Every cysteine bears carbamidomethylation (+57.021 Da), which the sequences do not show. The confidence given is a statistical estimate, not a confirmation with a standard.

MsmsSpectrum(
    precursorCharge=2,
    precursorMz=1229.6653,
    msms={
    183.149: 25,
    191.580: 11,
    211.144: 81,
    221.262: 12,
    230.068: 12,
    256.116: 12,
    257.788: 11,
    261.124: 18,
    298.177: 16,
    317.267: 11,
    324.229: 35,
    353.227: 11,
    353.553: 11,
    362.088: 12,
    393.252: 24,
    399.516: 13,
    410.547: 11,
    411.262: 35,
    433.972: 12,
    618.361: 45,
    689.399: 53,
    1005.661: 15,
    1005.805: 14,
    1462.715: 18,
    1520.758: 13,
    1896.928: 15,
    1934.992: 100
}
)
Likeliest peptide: SIPIIPYVLADANSSIDAPFNIK
Conf.: highly likely, 90%
Alternatives: none in contention
Formula: C114H180N26O34; Calculated monoisotopic mass: 2457.3155 Da; Mass error: +0.2 ppm; Protein's organism: Saccharomyces cerevisiae; Neutral mass: 2457.316 Da
Assigned peaks: 1934.992 = y18, 211.144 = int IP, 689.399 = y6, 618.361 = y5, 411.262 = b4, 324.229 = int IPI, 183.149 = int IP-CO, 393.252 = b4-H2O, 261.124 = int PY, 1462.715 = y14, 298.177 = b3

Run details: The biological material was derived from Saccharomyces cerevisiae. Recorded for this sample: material: affinity pull-down eluate. Digestion of the proteins employed trypsin. Note that the instrument was Orbitrap Fusion Lumos. Multiply charged fragments may be listed at their singly charged m/z, since the data were charge-deconvoluted.